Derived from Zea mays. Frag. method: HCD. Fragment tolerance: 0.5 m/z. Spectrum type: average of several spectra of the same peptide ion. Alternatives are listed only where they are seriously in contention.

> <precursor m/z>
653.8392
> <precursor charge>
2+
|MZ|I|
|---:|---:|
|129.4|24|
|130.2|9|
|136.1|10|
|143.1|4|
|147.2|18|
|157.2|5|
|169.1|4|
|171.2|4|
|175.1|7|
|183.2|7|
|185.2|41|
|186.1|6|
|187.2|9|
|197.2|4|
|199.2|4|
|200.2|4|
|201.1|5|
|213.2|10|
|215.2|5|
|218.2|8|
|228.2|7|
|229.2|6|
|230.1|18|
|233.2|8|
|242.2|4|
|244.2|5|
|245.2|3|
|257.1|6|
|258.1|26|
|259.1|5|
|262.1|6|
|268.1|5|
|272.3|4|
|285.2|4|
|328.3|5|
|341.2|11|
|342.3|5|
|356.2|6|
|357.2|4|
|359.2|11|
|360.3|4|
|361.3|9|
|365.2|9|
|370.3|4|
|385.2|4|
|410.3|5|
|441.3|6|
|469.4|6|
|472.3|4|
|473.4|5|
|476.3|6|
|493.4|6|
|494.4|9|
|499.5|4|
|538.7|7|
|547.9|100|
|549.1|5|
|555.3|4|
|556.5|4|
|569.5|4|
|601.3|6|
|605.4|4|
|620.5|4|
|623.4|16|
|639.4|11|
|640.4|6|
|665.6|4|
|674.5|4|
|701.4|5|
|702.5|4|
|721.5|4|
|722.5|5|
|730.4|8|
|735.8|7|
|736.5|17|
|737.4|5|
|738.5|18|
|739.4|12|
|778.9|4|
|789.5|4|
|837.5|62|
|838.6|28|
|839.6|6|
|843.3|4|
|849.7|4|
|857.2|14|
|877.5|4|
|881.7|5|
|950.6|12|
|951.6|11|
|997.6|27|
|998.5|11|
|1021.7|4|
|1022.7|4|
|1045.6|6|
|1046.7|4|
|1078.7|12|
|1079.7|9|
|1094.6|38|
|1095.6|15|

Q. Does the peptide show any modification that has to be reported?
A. Yes, report carbamidomethylation on C4.

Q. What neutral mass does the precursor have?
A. The neutral mass is 1305.664 Da, from (m/z − 1.00728) × 2.

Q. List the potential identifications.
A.
  LVPC[Carbamidomethyl]TIEEFAK (0.99)

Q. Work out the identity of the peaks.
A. 147.2 y1; 218.2 y2; 365.2 y3; 494.4 y4; 623.4 y5; 736.5 y6; 837.5 y7; 997.6 y8; 1094.6 y9; 547.9 y9++; 213.2 b2; 476.3 y4-H2O; 605.4 y5-H2O; 185.2 a2; 737.4 y6 M+1; 838.6 y7 M+1; 998.5 y8 M+1; 1095.6 y9 M+1

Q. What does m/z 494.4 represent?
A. That's y4 at m/z 494.4, in other words the last 4 residues (EFAK), charge 1+.

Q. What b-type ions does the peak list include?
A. b2.

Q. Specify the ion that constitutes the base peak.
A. The peak at m/z 547.9 comes from y9++, that is, the last 9 residues (PCTIEEFAK), charge 2+.